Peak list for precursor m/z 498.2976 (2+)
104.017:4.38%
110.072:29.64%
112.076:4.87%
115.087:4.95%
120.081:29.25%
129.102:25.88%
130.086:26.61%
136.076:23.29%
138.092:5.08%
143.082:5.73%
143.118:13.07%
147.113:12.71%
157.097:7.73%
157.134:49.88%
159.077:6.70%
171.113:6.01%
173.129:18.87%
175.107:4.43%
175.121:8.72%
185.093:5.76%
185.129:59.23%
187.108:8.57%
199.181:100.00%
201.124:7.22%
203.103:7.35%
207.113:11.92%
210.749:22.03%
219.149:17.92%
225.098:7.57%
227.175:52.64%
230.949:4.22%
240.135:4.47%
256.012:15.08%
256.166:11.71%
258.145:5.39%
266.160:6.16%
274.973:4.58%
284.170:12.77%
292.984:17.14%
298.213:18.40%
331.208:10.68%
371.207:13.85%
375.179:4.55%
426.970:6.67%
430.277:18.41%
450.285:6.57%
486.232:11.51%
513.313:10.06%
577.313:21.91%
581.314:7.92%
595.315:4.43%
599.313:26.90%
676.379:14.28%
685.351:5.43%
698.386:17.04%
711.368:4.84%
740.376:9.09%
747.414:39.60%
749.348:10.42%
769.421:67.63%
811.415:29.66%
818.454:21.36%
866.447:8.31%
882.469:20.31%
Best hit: LLAVLDSHK - 99%
Mods: none; Elemental formula: C45H78N12O13; Monoisotopic mass: 994.5811 Da; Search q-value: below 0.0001; Protein match: Putative ADP-ribose pyrophosphatase YjhB (yjhB, C0SPC3); Residues: 129-137; Taxon: Bacillus subtilis
Fragment matches: 110.072: immonium H; 129.102: y1-H2O; 130.086: y1-NH3; 147.113: y1; 199.181: a2; 227.175: b2; 266.160: y2-H2O; 284.170: y2; 298.213: b3; 371.207: y3; 486.232: y4; 599.313: y5; 698.386: y6; 769.421: y7

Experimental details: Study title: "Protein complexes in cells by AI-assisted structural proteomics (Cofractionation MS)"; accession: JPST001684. Organism: Bacillus subtilis subsp. subtilis str. 168. Recorded for this sample: strain: 168. Digestion was done with trypsin. The spectra were recorded on Q Exactive.